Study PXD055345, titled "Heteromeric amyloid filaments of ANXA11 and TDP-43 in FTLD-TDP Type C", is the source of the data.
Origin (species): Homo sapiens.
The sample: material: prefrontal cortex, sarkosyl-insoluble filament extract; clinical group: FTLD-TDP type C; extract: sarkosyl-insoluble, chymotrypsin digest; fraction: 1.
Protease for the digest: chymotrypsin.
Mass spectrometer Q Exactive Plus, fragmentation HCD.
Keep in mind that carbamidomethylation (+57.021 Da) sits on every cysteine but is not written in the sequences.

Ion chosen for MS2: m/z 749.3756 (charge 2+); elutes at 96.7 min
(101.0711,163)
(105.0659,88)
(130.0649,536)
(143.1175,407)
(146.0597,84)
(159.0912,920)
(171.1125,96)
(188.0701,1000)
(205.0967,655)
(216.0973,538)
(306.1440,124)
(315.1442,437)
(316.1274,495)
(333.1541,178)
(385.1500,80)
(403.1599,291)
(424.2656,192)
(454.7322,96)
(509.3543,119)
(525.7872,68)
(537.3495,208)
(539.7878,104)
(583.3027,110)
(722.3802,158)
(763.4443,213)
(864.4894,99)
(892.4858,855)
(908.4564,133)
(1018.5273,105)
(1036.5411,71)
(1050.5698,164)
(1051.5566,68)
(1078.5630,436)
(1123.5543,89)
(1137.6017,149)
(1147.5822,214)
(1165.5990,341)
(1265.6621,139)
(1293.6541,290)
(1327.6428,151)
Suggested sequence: GLPRLPEEWSQW
Confidence: confident, 99%
Runners-up: none close
Modified residues: none
Molecular formula: C70H100N18O19
Error: -3.0 ppm
Cleavages seen: 8 of 11
Stretches of unproven order: G1-L2, P3-R4, P6-E7
Peaks accounted for: 101.07 -> Imm-Q | 143.12 -> a2 | 159.09 -> Imm-W | 171.11 -> b2 | 205.10 -> y1 | 216.10 -> internal-SQ | 315.14 -> y2-H2O | 316.13 -> y2-NH3 | 333.15 -> y2 | 403.16 -> y3-NH3 | 424.27 -> b4 | 509.35 -> a5 | 537.35 -> b5 | 539.79 -> b9^2+ | 583.30 -> b10^2+ | 722.38 -> internal-PRLPEE | 763.44 -> b7 | 864.49 -> a8 | 892.49 -> b8 | 1050.57 -> a9 | 1078.56 -> b9 | 1137.60 -> a10 | 1147.58 -> b10-H2O | 1165.60 -> b10 | 1265.66 -> a11 | 1293.65 -> b11 | 1327.64 -> y10